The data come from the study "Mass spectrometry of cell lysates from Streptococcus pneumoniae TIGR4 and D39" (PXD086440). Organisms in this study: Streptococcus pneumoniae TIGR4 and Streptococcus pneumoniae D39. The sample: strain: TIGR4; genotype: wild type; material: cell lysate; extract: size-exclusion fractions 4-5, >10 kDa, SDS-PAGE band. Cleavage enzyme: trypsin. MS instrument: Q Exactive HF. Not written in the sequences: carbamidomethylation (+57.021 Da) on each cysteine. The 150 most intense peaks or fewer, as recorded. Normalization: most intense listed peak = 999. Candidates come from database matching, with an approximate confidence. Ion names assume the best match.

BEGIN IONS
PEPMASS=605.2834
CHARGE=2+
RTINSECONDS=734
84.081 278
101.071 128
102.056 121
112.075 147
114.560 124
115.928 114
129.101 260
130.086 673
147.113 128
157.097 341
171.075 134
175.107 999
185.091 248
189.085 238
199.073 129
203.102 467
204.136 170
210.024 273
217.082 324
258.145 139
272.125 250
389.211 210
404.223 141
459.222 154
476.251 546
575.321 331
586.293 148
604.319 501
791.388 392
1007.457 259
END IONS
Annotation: 84.081 imm. K-NH3, 101.071 imm. Q, 102.056 imm. E, 129.101 y1-H2O, 130.086 y1-NH3, 147.113 y1, 171.075 int TS-H2O, 175.107 a2, 185.091 b2-H2O, 189.085 int TS, 199.073 int SE-H2O, 203.102 b2, 217.082 int SE, 258.145 y2-NH3, 272.125 b3-H2O, 389.211 y3, 459.222 y4-NH3, 476.251 y4, 575.321 y5, 791.388 y7, 1007.457 y9
Putative IDs:
1. TTSESEVSNQK [very strong, 99%]
Modified residues: none; Mass error: +0.1 ppm; Matched intensity: 77%; Bonds covered: 6 of 10; Source protein: Immunoglobulin A1 protease (iga, Q97QP7); Measured neutral mass: 1208.552 Da